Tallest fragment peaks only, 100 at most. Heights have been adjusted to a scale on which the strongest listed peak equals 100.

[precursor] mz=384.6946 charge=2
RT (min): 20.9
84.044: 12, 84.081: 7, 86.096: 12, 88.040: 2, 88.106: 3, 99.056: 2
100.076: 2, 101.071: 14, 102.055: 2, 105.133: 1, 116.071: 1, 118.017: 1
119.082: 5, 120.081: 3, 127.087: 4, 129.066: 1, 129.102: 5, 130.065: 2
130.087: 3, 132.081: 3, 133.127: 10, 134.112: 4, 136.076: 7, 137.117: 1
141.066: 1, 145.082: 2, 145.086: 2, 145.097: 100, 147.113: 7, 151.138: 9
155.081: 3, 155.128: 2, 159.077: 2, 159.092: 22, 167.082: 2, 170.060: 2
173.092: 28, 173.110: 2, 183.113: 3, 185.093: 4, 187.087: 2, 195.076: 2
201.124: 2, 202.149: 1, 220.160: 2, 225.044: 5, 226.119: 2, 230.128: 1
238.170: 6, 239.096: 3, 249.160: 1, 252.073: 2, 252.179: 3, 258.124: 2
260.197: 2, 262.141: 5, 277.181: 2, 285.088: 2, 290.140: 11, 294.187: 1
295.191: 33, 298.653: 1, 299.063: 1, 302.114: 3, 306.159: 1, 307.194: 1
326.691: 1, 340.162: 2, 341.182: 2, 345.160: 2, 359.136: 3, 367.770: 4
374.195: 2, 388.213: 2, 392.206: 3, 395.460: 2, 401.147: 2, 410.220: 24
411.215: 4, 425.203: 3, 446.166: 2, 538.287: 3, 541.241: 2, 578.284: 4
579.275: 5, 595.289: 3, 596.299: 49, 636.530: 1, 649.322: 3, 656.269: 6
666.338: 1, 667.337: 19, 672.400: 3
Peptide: TAWDGSK(+4) (confidence 99%)
Calculated monoisotopic mass: 767.3752 Da
Mass error: -0.7 ppm
Matched intensity: 64%
Cleavages seen: 6 of 6
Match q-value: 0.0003
From protein: Adenylyl cyclase-associated protein 2 (CAP2, P40123)
Protein positions: 461-467
Observed mass: 767.375 Da
Stretches of unproven order: none
Fragment assignments: 145.097 = a2, 596.299 = y5, 295.191 = y3, 173.092 = b2, 410.220 = y4, 159.092 = immonium W, 667.337 = y6, 290.140 = y5-NH3++, 133.127 = y1-H2O, 151.138 = y1, 238.170 = y2, 579.275 = y5-NH3, 578.284 = y5-H2O, 134.112 = y1-NH3, 155.081 = b2-H2O, 302.114 = internal-WD, 392.206 = y4-H2O, 359.136 = internal-WDG, 649.322 = y6-H2O, 277.181 = y3-H2O, 258.124 = internal-AW, 446.166 = internal-WDGS, 220.160 = y2-H2O, 88.040 = immonium D, 298.653 = y5++, 230.128 = internal-AW-CO

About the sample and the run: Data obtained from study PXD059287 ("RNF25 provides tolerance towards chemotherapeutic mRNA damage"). Taxon: Homo sapiens. The protease used was trypsin. Acquisition details: instrument Q Exactive Plus, fragmentation HCD.